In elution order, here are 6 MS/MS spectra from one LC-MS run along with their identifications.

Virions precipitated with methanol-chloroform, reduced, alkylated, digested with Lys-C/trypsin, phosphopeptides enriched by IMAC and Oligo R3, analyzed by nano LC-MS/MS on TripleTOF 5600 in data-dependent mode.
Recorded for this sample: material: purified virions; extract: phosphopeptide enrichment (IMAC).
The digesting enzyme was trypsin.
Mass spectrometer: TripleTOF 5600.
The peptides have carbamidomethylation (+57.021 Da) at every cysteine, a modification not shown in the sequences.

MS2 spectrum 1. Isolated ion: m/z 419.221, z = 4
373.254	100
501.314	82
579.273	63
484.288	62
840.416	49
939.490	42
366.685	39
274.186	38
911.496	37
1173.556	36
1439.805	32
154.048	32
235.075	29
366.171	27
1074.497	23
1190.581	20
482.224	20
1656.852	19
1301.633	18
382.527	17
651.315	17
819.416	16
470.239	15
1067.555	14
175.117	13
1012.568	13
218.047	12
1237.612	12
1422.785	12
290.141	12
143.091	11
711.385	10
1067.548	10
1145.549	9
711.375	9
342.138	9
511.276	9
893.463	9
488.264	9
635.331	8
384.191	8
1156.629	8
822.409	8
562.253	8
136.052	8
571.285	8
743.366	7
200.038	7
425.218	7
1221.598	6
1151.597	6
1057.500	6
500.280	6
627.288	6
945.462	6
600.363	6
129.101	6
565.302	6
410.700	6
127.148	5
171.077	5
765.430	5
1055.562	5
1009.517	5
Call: SM(ox)PVRKDDEVQVVR (99%)
Explained intensity: 43% | Bond coverage: 7 of 13 | Order not shown by the fragments: S1-M2, P3-D8
Matched peaks: 175.117 = y1, 274.186 = y2, 373.254 = y3, 501.314 = y4, 1439.805 = y12, 235.075 = b2, 945.462 = b8, 1074.497 = b9, 1173.556 = b10, 1301.633 = b11, 651.315 = b11(2+), 484.288 = y4-NH3, 1422.785 = y12-NH3, 711.385 = y12-H2O(2+), 171.077 = b2-CH4SO, 1237.612 = b11-CH4SO, 711.375 = int(PVRKDD)

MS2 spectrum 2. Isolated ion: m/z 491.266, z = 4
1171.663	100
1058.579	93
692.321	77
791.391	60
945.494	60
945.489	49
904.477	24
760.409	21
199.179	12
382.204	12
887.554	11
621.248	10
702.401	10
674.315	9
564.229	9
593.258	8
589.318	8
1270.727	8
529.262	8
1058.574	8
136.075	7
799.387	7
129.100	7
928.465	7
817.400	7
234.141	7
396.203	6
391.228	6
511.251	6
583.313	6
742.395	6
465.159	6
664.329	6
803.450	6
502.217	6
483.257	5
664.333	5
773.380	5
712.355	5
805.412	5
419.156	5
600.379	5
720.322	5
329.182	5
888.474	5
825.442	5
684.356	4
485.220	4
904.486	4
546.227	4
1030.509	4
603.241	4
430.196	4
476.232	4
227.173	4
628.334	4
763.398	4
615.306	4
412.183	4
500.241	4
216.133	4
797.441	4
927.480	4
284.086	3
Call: VKEGDYVIIGQCRPLSK (99%)
Explained intensity: 70% | Bond coverage: 9 of 16 | Order not shown by the fragments: V1-D5, R13-L15, S16-K17
Matched peaks: 234.141 = y2, 600.379 = y5, 760.409 = y6, 888.474 = y7, 945.494 = y8, 1058.579 = y9, 1171.663 = y10, 391.228 = y10(3+), 1270.727 = y11, 529.262 = b5, 692.321 = b6, 791.391 = b7, 396.203 = b7(2+), 904.477 = b8, 129.100 = y1-H2O, 216.133 = y2-H2O, 742.395 = y6-H2O, 927.480 = y8-H2O, 928.465 = y8-NH3, 511.251 = b5-H2O, 674.315 = b6-H2O, 773.380 = b7-H2O, 664.329 = a6, 763.398 = a7, 199.179 = int(II-CO), 227.173 = int(II), 430.196 = int(KEGD), 465.159 = int(EGDY), 502.217 = int(GQCR), 136.075 = imm Y

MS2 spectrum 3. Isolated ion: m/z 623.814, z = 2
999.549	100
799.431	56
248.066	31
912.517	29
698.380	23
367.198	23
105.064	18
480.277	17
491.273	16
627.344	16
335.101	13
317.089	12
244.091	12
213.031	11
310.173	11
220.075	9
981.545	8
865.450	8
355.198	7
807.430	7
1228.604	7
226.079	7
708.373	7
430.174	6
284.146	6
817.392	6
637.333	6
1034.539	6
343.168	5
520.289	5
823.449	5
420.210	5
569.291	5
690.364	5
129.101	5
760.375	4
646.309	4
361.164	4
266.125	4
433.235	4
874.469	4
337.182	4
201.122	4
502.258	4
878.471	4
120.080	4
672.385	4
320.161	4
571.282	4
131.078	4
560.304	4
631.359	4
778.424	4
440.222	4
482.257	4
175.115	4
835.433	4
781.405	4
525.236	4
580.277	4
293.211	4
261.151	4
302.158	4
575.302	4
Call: SCSLTAFLGYK (99%)
Explained intensity: 63% | Bond coverage: 8 of 10 | Order not shown by the fragments: S1-C2, Y10-K11
Matched peaks: 310.173 = y2, 367.198 = y3, 480.277 = y4, 627.344 = y5, 698.380 = y6, 799.431 = y7, 912.517 = y8, 999.549 = y9, 248.066 = b2, 335.101 = b3, 129.101 = y1-H2O, 781.405 = y7-H2O, 981.545 = y9-H2O, 491.273 = y9-H2O(2+), 571.282 = y10-H2O(2+), 317.089 = b3-H2O, 430.174 = b4-H2O, 220.075 = a2, 201.122 = int(SL), 320.161 = int(TAF), 120.080 = imm F

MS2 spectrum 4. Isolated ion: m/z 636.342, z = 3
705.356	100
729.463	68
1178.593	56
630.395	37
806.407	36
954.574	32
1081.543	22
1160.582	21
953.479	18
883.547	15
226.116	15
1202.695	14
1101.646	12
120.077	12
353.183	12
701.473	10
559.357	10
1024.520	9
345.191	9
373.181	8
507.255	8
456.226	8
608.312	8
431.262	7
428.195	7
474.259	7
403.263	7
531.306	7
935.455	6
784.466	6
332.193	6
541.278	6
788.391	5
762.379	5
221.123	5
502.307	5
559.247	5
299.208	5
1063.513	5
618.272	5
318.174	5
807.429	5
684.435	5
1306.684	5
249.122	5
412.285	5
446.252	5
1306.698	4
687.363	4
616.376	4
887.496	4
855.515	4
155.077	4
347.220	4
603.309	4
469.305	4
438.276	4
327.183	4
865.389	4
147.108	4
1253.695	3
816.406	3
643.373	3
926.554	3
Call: KAVLFAVPGAFTPTCSLK (90%)
Explained intensity: 73% | Bond coverage: 12 of 17 | Order not shown by the fragments: K1-V3, C15-K18
Matched peaks: 507.255 = y4, 608.312 = y5, 705.356 = y6, 353.183 = y6(2+), 806.407 = y7, 953.479 = y8, 1024.520 = y9, 1081.543 = y10, 541.278 = y10(2+), 1178.593 = y11, 299.208 = b3, 412.285 = b4, 559.357 = b5, 630.395 = b6, 729.463 = b7, 883.547 = b9, 954.574 = b10, 1101.646 = b11, 1202.695 = b12, 687.363 = y6-H2O, 788.391 = y7-H2O, 935.455 = y8-H2O, 1063.513 = y10-H2O, 1160.582 = y11-H2O, 701.473 = a7, 249.122 = int(FT), 431.262 = int(AVLF)

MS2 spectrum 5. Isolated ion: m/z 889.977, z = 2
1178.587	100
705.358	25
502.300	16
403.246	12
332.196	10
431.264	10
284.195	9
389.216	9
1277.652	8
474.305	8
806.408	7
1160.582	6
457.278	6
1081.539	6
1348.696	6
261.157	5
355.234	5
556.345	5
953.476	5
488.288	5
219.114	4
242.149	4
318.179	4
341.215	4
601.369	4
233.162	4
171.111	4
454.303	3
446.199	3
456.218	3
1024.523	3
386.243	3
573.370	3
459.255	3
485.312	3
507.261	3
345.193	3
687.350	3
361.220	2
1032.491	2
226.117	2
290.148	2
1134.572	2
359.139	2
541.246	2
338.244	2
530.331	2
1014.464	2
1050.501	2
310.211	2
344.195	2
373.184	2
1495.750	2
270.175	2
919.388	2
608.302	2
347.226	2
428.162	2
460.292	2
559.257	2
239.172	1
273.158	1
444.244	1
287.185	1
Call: AVLFAVPGAFTPTCSLK (99%)
Explained intensity: 71% | Bond coverage: 13 of 16 | Order not shown by the fragments: A1-V2, S15-K17
Matched peaks: 347.226 = y3, 507.261 = y4, 608.302 = y5, 705.358 = y6, 806.408 = y7, 953.476 = y8, 1024.523 = y9, 1081.539 = y10, 1178.587 = y11, 1277.652 = y12, 1348.696 = y13, 1495.750 = y14, 171.111 = b2, 284.195 = b3, 431.264 = b4, 502.300 = b5, 601.369 = b6, 687.350 = y6-H2O, 1160.582 = y11-H2O, 474.305 = a5, 219.114 = int(FA), 226.117 = int(PGA), 233.162 = int(LF-CO), 261.157 = int(LF), 318.179 = int(FAV), 332.196 = int(LFA), 359.139 = int(PTC), 373.184 = int(PGAF), 559.257 = int(PTCSL)

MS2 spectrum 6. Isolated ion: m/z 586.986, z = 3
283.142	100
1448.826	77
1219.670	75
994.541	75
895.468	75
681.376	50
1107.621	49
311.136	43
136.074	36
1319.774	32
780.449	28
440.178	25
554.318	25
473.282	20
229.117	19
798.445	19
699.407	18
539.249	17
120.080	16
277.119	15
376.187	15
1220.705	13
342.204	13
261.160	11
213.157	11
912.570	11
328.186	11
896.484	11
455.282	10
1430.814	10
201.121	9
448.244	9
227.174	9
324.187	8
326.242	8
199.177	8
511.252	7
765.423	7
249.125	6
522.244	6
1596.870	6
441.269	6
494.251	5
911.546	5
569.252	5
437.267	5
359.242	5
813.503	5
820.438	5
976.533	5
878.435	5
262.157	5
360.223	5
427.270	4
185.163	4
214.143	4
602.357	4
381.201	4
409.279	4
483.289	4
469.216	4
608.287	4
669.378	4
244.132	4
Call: YFEVILVDVAHNAIR (99%)
Explained intensity: 79% | Bond coverage: 11 of 14 | Order not shown by the fragments: A10-H11, A13-R15
Matched peaks: 359.242 = y3, 473.282 = y4, 681.376 = y6, 780.449 = y7, 895.468 = y8, 448.244 = y8(2+), 994.541 = y9, 1107.621 = y10, 554.318 = y10(2+), 1220.705 = y11, 1319.774 = y12, 1448.826 = y13, 798.445 = y14(2+), 311.136 = b2, 440.178 = b3, 539.249 = b4, 765.423 = b6, 878.435 = y8-NH3, 976.533 = y9-H2O, 602.357 = y11-NH3(2+), 1430.814 = y13-H2O, 283.142 = a2, 511.252 = a4, 185.163 = int(VI-CO), 201.121 = int(EV-CO), 213.157 = int(VI), 227.174 = int(IL), 229.117 = int(EV), 249.125 = int(FE-CO), 277.119 = int(FE), 326.242 = int(VIL), 328.186 = int(LVD), 342.204 = int(EVI), 376.187 = int(FEV), 441.269 = int(ILVD), 455.282 = int(EVIL), 120.080 = imm F, 136.074 = imm Y